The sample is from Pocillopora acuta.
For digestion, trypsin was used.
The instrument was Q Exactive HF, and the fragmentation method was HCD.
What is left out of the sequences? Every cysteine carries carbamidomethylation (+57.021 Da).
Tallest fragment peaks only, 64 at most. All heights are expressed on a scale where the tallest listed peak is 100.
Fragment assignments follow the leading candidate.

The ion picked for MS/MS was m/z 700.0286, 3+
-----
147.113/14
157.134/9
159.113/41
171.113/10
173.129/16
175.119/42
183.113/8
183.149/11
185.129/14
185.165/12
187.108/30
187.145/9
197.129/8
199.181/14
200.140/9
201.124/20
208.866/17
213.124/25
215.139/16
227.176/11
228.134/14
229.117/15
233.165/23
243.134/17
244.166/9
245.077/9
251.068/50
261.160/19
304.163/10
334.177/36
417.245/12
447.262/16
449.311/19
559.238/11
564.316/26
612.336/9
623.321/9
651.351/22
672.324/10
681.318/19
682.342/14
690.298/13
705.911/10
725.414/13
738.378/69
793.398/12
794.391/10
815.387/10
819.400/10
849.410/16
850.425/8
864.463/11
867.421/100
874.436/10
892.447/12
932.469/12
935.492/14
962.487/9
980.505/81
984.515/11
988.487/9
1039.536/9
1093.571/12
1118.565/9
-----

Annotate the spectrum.
- a2, 159.113
- y1, 175.119
- b2, 187.108
- internal IL-CO, 199.181
- internal NI-CO, 200.140
- internal LD-CO, 201.124
- internal LE-CO, 215.139
- internal IL, 227.176
- internal NI, 228.134
- internal LD, 229.117
- internal FI-CO, 233.165
- internal LE, 243.134
- internal DE, 245.077
- internal FI, 261.160
- y2, 304.163
- b3, 334.177
- y3, 417.245
- b4, 447.262
- y4, 564.316
- y5, 651.351
- y6, 738.378
- y7-H2O, 849.410
- y7, 867.421
- y15-NH3^2, 874.436
- y8-H2O, 962.487
- y8, 980.505
- b10, 1118.565

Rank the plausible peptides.
SVFILDESNILESSFLER - secure

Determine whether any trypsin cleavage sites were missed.
Count: 0.